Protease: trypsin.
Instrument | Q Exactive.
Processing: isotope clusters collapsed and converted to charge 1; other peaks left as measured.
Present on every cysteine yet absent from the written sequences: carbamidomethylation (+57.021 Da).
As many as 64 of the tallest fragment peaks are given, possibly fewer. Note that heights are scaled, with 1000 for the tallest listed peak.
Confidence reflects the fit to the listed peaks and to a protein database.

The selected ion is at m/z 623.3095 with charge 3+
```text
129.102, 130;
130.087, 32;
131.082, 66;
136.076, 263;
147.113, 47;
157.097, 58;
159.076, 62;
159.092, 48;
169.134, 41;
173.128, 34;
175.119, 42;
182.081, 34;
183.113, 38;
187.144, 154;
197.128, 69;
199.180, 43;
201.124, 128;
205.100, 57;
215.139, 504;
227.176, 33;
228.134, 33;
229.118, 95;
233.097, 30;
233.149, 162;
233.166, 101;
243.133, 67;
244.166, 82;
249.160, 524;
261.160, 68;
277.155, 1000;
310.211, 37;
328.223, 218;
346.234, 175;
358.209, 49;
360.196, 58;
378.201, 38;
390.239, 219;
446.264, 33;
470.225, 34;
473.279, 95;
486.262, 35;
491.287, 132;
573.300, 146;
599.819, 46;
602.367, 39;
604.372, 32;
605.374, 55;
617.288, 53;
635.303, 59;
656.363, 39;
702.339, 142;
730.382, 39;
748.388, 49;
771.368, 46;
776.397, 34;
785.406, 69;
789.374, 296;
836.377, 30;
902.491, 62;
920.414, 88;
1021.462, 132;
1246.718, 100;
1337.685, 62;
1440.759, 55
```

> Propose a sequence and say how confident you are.
FLTASDLVTMSESQNPK [99%]

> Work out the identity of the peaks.
789.374 -> y7, 573.300 -> y5, 702.339 -> y6, 1021.462 -> y9, 129.102 -> y1-18, 233.166 -> a2, 920.414 -> y8, 244.166 -> y2, 261.160 -> b2, 635.303 -> b6, 617.288 -> b6-18, 748.388 -> b7, 358.209 -> y3, 147.113 -> y1, 771.368 -> y7-18, 730.382 -> b7-18, 486.262 -> y4, 130.087 -> y1-17

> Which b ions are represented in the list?
b2, b6 and b7.